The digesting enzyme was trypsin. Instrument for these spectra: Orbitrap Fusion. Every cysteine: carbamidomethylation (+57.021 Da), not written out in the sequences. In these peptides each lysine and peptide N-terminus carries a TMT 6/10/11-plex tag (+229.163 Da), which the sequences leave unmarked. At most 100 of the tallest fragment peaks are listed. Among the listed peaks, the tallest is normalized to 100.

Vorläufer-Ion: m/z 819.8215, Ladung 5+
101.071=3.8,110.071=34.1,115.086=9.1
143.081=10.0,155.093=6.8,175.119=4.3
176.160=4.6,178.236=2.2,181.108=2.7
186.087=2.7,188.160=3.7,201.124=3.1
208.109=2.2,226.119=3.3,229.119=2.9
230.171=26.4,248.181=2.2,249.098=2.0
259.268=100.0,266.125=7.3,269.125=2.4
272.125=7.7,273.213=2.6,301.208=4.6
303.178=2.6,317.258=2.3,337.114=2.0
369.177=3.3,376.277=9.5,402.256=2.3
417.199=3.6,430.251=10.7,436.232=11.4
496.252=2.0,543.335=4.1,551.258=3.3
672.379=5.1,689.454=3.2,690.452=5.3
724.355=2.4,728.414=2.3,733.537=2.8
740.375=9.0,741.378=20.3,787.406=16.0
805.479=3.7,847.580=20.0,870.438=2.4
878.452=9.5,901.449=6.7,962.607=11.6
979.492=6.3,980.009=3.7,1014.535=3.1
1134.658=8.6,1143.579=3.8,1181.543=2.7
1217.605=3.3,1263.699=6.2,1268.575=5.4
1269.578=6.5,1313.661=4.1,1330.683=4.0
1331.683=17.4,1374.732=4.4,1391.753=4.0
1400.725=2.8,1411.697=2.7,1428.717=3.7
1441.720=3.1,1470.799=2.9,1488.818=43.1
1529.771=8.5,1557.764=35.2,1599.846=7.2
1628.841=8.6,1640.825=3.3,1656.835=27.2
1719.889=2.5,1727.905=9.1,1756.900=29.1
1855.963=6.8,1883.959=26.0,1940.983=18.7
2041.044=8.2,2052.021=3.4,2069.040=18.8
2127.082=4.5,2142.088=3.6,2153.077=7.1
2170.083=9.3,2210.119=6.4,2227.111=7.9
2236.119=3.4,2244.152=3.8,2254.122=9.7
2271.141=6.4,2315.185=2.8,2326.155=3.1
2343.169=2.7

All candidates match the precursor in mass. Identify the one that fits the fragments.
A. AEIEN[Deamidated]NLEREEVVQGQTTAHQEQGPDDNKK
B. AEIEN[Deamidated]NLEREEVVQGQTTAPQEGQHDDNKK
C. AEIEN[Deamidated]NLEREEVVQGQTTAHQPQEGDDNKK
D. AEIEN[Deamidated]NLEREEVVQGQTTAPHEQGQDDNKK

Select C (AEIEN[Deamidated]NLEREEVVQGQTTAHQPQEGDDNKK).

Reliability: 0.98
Fragment ions: 101.071 Q immonium; 110.071 H immonium; 186.087 internal-QG; 201.124 internal-EV-CO; 226.119 internal-QP; 229.119 internal-EV; 230.171 intact tag; 266.125 internal-HQ; 273.213 a1; 301.208 b1; 376.277 y1; 402.256 a2; 430.251 b2; 543.335 b3; 672.379 b4; 733.537 y2; 787.406 b5; 847.580 y3; 878.452 b13^2; 901.449 b6; 962.607 y4; 1014.535 b7; 1134.658 y6; 1143.579 b8; 1263.699 y7; 1374.732 y8-NH3; 1391.753 y8; 1400.725 a10; 1411.697 b10-NH3; 1428.717 b10; 1470.799 y9-H2O; 1488.818 y9; 1529.771 a11; 1557.764 b11; 1599.846 y10-NH3; 1628.841 a12; 1656.835 b12; 1855.963 a14; 1883.959 b14; 1940.983 b15; 2041.044 a16; 2052.021 b16-NH3; 2069.040 b16; 2142.088 a17; 2153.077 b17-NH3; 2170.083 b17; 2254.122 b18-NH3; 2271.141 b18